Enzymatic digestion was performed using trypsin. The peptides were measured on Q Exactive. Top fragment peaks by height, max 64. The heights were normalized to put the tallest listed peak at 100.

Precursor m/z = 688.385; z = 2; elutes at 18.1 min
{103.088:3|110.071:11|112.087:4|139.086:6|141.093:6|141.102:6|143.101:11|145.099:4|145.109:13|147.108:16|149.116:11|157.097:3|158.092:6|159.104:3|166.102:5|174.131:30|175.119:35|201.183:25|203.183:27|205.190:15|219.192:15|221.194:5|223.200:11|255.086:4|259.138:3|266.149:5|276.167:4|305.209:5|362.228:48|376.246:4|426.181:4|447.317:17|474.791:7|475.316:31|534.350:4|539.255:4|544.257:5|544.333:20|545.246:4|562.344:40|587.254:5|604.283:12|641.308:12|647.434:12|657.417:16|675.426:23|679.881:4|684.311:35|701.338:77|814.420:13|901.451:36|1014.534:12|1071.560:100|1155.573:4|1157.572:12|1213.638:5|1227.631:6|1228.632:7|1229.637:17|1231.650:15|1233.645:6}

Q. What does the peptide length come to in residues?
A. Residue count: 10.

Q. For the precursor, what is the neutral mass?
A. From (m/z − 1.00728) × 2 we get 1374.755 Da.

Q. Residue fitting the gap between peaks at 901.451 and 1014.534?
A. The step is 113.083; leucine or isoleucine (L/I) has residue mass 113.084 and matches it.

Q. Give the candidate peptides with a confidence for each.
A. [iTRAQ8plex]-GLSLPPAC[Carbamidomethyl]TR (99%)

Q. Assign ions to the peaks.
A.
175.119	y1
276.167	y2
604.283	y5
701.338	y6
814.420	y7
901.451	y8
1014.534	y9
362.228	b1
475.316	b2
562.344	b3
675.426	b4
158.092	y1-NH3
259.138	y2-NH3
587.254	y5-NH3
684.311	y6-NH3
544.333	b3-H2O
657.417	b4-H2O
447.317	a2
534.350	a3
647.434	a4
679.881	prec-NH3^2
266.149	int PPA
426.181	int PPAC[Carbamidomethyl]
112.087	immonium R-NH3
305.209	whole tag

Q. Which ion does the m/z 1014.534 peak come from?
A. The peak at m/z 1014.534 belongs to y9, i.e. the last 9 residues (LSLPPACTR), charge 1+.

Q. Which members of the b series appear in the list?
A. b1, b2, b3 and b4.